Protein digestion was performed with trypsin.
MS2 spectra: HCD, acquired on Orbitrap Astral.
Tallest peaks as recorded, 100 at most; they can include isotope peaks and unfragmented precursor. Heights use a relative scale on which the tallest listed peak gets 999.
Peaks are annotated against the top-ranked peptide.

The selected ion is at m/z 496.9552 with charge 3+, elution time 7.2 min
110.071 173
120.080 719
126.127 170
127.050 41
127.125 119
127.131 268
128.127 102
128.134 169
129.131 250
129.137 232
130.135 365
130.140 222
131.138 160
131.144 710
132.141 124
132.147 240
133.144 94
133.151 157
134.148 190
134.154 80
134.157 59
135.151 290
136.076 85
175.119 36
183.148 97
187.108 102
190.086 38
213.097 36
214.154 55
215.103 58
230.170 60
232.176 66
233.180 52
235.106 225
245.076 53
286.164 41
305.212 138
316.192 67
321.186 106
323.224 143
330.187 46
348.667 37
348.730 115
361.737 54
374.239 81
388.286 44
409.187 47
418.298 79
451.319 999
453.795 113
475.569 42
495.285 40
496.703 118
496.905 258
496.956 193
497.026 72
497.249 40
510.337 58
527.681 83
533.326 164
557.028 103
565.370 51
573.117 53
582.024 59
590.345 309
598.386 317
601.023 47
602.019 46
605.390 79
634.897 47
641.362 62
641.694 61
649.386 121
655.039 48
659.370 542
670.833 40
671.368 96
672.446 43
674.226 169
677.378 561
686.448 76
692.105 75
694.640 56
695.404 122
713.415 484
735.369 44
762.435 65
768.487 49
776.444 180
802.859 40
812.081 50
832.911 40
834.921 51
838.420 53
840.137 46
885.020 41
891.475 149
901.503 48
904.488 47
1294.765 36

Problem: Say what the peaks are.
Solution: 451.319 (y1+ +K(+304.21)); 598.386 (y2+ +F); 713.415 (y3+ +D); 418.298 (b1+ +(+304.21)-L); 533.326 (b2+ +D); 590.345 (b3+ +G); 677.378 (b4+ +S); 776.444 (b5+ +V); 891.475 (b6+ +D); 695.404 (y3-H2O+); 659.370 (b4-H2O+); 649.386 (a4+); 496.956 (parent+++); 187.108 (int SV); 215.103 (int VD); 120.080 (immonium F); 305.212 (cleaved tag); 126.127 (reporter ion); 127.125 (reporter ion); 127.131 (reporter ion); 128.127 (reporter ion); 128.134 (reporter ion); 129.131 (reporter ion); 129.137 (reporter ion); 130.135 (reporter ion); 130.140 (reporter ion); 131.138 (reporter ion); 131.144 (reporter ion); 132.141 (reporter ion); 132.147 (reporter ion); 133.144 (reporter ion); 133.151 (reporter ion); 134.148 (reporter ion); 134.154 (reporter ion); 134.157 (reporter ion); 135.151 (reporter ion)

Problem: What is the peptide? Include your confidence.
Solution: (+304.21)-LDGSVDFK(+304.21), secure, 99%

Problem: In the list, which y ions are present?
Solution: y1, y2 and y3.

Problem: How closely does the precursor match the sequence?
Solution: Computed m/z 496.9566, giving -2.9 ppm error.

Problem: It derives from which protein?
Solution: Fibrinogen gamma chain (FGG, P02679), residues 224 to 231.